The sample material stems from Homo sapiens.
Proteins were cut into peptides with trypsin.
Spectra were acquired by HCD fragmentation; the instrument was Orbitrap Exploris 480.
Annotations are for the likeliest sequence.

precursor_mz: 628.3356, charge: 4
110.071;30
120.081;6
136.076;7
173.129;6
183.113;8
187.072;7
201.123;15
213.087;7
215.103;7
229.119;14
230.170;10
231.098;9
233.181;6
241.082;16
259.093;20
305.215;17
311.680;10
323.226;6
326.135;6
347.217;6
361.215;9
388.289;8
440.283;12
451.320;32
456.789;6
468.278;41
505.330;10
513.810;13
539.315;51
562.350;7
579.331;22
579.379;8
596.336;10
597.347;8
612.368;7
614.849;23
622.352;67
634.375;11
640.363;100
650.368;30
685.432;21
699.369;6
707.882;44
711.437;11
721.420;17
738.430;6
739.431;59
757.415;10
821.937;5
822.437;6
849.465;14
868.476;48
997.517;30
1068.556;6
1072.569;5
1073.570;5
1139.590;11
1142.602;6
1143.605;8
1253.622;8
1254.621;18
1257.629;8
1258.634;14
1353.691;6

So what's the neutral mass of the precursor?
2509.313 Da, calculated as (m/z − 1.00728) × 4.

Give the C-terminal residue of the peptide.
K, lysine.

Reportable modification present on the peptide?
Yes. Reportable: a TMTpro tag on the N-terminus and a TMTpro tag on K17.

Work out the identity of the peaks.
451.320: y_1 +K(+304.21)
685.432: y_3 +PH
456.789: y_5(2+) +AR
513.810: y_6(2+) +N
579.331: y_7(2+) +M
614.849: y_8(2+) +A
650.368: y_9(2+) +A
707.882: y_10(2+) +D
757.415: y_11(2+) +V
821.937: y_12(2+) +E
468.278: b_1 +(+304.21)-Y
539.315: b_2 +A
640.363: b_3 +T
739.431: b_4 +V
868.476: b_5 +E
997.517: b_6 +E
1353.691: b_10
699.369: y_10-17(2+)
622.352: b_3-18
721.420: b_4-18
440.283: a_1
612.368: a_3
711.437: a_4
173.129: TV-28 internal
183.113: TV-18 internal
187.072: DA internal
201.123: TV internal
215.103: VD internal
229.119: VE internal
231.098: EE-28 internal
241.082: EE-18 internal
259.093: EE internal
110.071: imm H
136.076: imm Y
305.215: intact tag
822.437: y_12(2+) M+1

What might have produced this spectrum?
(+304.21)-YATVEEVDAAMNARPHK(+304.21) - near certain

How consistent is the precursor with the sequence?
Compared with the calculated m/z (628.3384), the error amounts to -4.4 ppm.

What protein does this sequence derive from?
Heterogeneous nuclear ribonucleoprotein A1 (HNRNPA1, P09651), residues 62 to 78 (shared; other genes: 1).

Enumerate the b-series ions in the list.
b1, b2, b3, b4, b5, b6 and b10.